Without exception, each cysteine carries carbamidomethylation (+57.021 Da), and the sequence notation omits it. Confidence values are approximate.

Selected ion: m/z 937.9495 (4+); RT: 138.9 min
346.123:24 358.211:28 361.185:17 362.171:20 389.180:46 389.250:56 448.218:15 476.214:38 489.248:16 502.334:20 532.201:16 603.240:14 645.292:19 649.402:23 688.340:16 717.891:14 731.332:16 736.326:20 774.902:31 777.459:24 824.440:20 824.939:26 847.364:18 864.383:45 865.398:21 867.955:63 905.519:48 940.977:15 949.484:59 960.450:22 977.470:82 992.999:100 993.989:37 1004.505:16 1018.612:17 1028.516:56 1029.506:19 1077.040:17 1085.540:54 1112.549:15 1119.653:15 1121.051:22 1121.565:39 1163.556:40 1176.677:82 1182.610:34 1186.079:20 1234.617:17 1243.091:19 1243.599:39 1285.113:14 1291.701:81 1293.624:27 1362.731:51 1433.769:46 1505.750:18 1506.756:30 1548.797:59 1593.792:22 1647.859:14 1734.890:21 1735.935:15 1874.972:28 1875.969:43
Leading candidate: FVDNPYQLWTDEANASYSVDAADGTIQQFIGGKK - secure, 99%
Monoisotopic mass: 3747.7693 Da | Share of listed intensity explained: 76% | Backbone bonds with an ion: 26 of 33
Interpreted peaks:
- internal TDE, 346.12
- b3, 362.17
- internal PYQ, 389.18
- y4, 389.25
- a4, 448.22
- b4, 476.21
- y5, 502.33
- internal WTDE, 532.20
- y6, 649.40
- internal PYQLW, 688.34
- b6, 736.33
- y15 2+, 774.90
- y7, 777.46
- y16 2+, 824.44
- y16 2+ isotope, 824.94
- b7-NH3, 847.36
- b7, 864.38
- y17 2+, 867.96
- y8, 905.52
- y18-NH3 2+, 940.98
- y18 2+, 949.48
- b8-NH3, 960.45
- b8, 977.47
- y19 2+, 993.00
- y9, 1018.61
- y20 2+, 1028.52
- y21-NH3 2+, 1077.04
- y21 2+, 1085.54
- y22-NH3 2+, 1112.55
- y10, 1119.65
- y22 2+, 1121.05
- b9, 1163.56
- y11, 1176.68
- y24 2+, 1243.09
- y24 2+ isotope, 1243.60
- y25-NH3 2+, 1285.11
- y12, 1291.70
- y25 2+, 1293.62
- y13, 1362.73
- y14, 1433.77
- y15, 1548.80
- y16, 1647.86
- y17, 1734.89

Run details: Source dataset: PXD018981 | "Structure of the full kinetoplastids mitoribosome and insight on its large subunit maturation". The study covers Leishmania tarentolae and Trypanosoma cruzi cruzi. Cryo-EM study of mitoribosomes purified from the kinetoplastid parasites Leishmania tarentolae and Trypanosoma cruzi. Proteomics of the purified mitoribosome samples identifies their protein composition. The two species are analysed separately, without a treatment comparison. Digest: trypsin. Mass spectrometer used: Q Exactive.